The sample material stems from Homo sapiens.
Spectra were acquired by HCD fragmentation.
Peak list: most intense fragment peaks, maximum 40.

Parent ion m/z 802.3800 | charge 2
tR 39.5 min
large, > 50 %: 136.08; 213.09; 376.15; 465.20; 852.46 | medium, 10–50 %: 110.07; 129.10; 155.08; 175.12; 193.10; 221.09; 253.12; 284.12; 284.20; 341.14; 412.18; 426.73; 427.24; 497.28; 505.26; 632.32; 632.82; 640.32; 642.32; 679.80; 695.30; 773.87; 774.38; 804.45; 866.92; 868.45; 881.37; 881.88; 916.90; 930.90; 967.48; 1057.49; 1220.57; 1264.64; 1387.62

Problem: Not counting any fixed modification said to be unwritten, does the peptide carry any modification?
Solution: The answer is no.

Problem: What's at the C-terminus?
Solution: It is arginine (R).

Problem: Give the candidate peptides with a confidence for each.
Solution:
  GPGEGPAADPLHQAMR [0.90]

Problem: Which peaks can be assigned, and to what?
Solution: {"175.12": "y1", "505.26": "y4", "642.32": "y5", "852.46": "y7", "967.48": "y8", "632.32": "y12++", "773.87": "y15++", "155.08": "b2", "341.14": "b4", "284.12": "int. PGE", "110.07": "imm(H)", "774.38": "y15++ iso1"}

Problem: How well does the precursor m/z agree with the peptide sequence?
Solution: The calculated m/z is 802.3859, so the error is -7.4 ppm.

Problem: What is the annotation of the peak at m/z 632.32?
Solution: Peak at m/z 632.32, assigned y12++: the last 12 residues (GPAADPLHQAMR), charge 2+.

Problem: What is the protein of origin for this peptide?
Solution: Bcl-2-like protein 2 (BCL2L2, Q92843), residues 32 to 47.

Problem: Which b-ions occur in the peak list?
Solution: b2 and b4.